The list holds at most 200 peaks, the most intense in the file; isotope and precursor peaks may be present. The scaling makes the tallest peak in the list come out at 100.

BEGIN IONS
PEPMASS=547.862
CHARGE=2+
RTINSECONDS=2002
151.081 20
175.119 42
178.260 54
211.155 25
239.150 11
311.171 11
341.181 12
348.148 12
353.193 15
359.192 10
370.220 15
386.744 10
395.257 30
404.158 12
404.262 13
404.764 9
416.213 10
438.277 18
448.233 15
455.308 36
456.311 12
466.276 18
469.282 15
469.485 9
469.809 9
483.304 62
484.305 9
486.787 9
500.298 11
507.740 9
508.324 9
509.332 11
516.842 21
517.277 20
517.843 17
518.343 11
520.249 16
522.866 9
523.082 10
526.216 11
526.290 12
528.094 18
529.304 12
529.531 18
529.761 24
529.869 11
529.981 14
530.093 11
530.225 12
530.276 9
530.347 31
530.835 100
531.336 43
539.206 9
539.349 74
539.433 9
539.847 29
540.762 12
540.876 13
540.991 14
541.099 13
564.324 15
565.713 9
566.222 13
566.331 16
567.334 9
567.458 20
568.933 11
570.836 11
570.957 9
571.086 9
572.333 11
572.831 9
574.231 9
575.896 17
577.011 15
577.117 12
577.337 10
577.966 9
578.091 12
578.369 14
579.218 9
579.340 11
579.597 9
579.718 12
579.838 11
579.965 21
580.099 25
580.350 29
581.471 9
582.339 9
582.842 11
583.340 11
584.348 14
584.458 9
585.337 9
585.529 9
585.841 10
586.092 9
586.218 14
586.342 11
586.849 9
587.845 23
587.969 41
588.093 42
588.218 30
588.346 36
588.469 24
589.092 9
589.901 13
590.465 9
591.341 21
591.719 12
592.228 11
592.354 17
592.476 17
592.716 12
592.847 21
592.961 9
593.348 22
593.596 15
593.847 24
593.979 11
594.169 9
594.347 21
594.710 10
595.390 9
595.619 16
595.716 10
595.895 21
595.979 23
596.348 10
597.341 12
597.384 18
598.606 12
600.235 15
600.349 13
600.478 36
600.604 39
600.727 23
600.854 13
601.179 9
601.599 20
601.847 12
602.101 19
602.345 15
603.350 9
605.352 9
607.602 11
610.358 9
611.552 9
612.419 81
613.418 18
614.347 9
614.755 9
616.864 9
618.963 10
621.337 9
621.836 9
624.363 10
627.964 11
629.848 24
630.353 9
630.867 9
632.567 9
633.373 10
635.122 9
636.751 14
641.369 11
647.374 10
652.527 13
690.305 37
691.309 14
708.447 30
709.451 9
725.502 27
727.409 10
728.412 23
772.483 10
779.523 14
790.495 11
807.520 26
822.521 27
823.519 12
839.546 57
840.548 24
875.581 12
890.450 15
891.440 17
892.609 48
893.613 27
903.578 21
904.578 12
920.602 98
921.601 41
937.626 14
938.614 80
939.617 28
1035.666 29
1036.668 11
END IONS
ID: RVNIPKVLR (near certain)
Modified residues: none
Calculated monoisotopic mass: 1093.7084 Da
Matched intensity: 30%
Measured neutral mass: 1093.709 Da
Assignments: {"920.602": "b8", "612.419": "y5", "938.614": "y8", "539.349": "precursor-17^2", "483.304": "b4", "839.546": "y7", "892.609": "a8", "175.119": "y1", "921.601": "b8+i", "455.308": "a4", "708.447": "b6", "395.257": "b7-18^2", "539.847": "precursor-17^2+i", "939.617": "y8+i", "725.502": "y6", "893.613": "a8+i", "822.521": "y7-17", "807.520": "b7", "840.548": "y7+i", "903.578": "b8-17", "466.276": "b4-17", "613.418": "y5+i", "370.220": "b3", "353.193": "b3-17", "779.523": "a7", "404.262": "b7^2", "823.519": "y7-17+i", "456.311": "a4+i", "904.578": "b8-17+i", "790.495": "b7-17", "239.150": "b2-17", "595.390": "y5-17", "709.451": "b6+i", "404.764": "b7^2+i", "484.305": "b4+i", "469.809": "y8^2"}

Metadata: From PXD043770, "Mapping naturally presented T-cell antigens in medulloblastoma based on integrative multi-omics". The sample under study is from Homo sapiens. No enzymatic digestion preceded the measurement of these peptides. Measured on Orbitrap Fusion Lumos (CID).